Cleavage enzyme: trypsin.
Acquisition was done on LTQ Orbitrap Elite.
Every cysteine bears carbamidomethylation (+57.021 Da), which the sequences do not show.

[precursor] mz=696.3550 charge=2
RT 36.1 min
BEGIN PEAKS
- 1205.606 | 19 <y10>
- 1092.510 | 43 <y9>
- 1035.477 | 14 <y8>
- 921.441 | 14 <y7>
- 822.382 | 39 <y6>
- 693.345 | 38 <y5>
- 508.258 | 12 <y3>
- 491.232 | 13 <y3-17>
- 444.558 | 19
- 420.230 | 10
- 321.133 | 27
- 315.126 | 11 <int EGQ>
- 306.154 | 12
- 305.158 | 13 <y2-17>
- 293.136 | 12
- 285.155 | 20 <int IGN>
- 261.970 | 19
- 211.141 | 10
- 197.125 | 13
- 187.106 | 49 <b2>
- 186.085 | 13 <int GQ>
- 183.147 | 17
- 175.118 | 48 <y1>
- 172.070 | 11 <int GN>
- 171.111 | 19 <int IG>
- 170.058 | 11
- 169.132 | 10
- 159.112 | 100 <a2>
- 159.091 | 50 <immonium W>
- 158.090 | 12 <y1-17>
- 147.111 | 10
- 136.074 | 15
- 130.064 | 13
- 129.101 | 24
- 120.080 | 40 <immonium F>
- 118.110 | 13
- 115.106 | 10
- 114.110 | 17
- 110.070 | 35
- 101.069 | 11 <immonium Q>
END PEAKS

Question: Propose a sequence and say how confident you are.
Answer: SVIGNVEGQWFR - 0.99

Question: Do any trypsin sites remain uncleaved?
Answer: No missed sites.

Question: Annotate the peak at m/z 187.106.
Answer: The signal at m/z 187.106 is annotated b2: the first 2 residues (SV), charge 1+.

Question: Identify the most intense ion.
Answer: m/z 159.112 corresponds to a2, i.e. the first 2 residues (SV), charge 1+, minus CO.